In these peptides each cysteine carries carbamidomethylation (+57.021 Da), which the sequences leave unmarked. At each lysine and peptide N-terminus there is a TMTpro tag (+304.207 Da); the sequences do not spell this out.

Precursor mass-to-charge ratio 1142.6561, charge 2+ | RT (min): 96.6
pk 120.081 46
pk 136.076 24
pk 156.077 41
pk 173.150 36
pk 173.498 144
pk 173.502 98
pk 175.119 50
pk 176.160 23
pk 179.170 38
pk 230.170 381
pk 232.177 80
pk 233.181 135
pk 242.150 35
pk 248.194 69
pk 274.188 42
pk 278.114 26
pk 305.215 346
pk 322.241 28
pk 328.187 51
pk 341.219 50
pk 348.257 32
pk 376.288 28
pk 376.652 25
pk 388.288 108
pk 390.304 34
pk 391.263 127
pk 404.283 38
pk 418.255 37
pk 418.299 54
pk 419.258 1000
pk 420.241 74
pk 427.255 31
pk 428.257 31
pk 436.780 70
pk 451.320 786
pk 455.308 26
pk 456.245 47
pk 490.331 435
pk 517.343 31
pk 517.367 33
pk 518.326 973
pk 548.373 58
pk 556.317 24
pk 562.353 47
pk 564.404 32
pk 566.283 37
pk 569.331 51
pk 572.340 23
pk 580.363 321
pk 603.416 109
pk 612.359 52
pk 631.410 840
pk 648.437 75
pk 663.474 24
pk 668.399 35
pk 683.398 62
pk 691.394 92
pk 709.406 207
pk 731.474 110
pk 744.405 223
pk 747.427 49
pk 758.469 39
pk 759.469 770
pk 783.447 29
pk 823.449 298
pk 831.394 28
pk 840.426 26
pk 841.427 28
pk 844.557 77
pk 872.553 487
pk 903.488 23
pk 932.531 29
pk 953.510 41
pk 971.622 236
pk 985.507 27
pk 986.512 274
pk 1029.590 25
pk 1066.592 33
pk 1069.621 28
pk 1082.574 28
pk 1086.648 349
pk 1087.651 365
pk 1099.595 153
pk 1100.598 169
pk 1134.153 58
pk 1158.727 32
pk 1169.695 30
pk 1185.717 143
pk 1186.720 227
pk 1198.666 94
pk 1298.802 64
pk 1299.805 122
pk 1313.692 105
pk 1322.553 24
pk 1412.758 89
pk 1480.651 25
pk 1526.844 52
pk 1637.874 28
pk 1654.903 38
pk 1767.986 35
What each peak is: 451.320 -> y1 +K; 580.363 -> y2 +E; 709.406 -> y3 +E; 823.449 -> y4 +N; 986.512 -> y5 +Y; 1099.595 -> y6 +L; 1198.666 -> y7 +V; 1313.692 -> y8 +D; 1412.758 -> y9 +V; 419.258 -> b1 +N; 518.326 -> b2 +V; 631.410 -> b3 +I; 759.469 -> b4 +Q; 872.553 -> b5 +L; 971.622 -> b6 +V; 1086.648 -> b7 +D; 1185.717 -> b8 +V; 1298.802 -> b9 +L; 562.353 -> y2-H2O; 691.394 -> y3-H2O; 1082.574 -> y6-NH3; 1069.621 -> b7-NH3; 391.263 -> a1; 490.331 -> a2; 603.416 -> a3; 731.474 -> a4; 844.557 -> a5; 1134.153 -> parent-NH3^2; 242.150 -> internal IQ; 278.114 -> internal YN; 328.187 -> internal LVD; 341.219 -> internal VIQ; 427.255 -> internal LVDV; 456.245 -> internal QLVD; 136.076 -> Imm-Y; 305.215 -> cleaved tag; 1087.651 -> b7 iso1; 1100.598 -> y6 iso1
Best candidate: NVIQLVDVLYNEEK
Posterior probability: 0.99
Other contenders: n/a
Monoisotopic mass: 2283.2971 Da; Precursor mass error: +0.2 ppm; From protein: Serine/threonine-protein kinase STK11 (Stk11, D4AE59); Location: 109-122; Order not fixed by the main ion series: none

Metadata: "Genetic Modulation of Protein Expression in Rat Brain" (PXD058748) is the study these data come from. organism=Rattus norvegicus. Recorded for this sample: material: whole brain. Proteolytic enzyme: trypsin. MS/MS on Orbitrap Fusion, fragmentation by HCD.